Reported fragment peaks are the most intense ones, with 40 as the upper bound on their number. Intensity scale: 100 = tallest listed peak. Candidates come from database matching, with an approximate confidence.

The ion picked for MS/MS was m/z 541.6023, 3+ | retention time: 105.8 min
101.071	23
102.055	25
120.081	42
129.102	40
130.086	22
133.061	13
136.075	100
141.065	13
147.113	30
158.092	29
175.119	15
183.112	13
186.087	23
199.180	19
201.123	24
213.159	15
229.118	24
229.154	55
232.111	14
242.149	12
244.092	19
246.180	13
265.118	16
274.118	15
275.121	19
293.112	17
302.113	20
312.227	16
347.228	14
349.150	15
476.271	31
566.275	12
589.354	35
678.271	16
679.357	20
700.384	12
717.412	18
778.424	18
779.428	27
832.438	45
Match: NAYEEALDQLETVK
Conf.: firm
Modified residues: none
Cleavages seen: 10 of 13
From protein: Myosin-3 (MYH3, P11055)
Protein's organism: Homo sapiens
Order not shown by the fragments: N1-A2, E4-A6
Annotation:
immonium Q	101.07
immonium E	102.06
y1-H2O	129.10
y1-NH3	130.09
immonium Y	136.08
y1	147.11
a2	158.09
internal TV-H2O	183.11
b2	186.09
internal TV	201.12
internal LD	229.12
y2-NH3	229.15
internal QL	242.15
internal DQ	244.09
y2	246.18
internal YE-CO	265.12
internal YE	293.11
y3	347.23
b3	349.15
y4	476.27
y5	589.35
b6	678.27
y6-NH3	700.38
y6	717.41
y7	832.44

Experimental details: Taxonomy: Homo sapiens. Sample conditions: method: strong cation exchange fractionation; extract: strong cation exchange peptide fraction; fraction: SCX fraction 4. Protein cleavage by trypsin. Peptides were fragmented with HCD.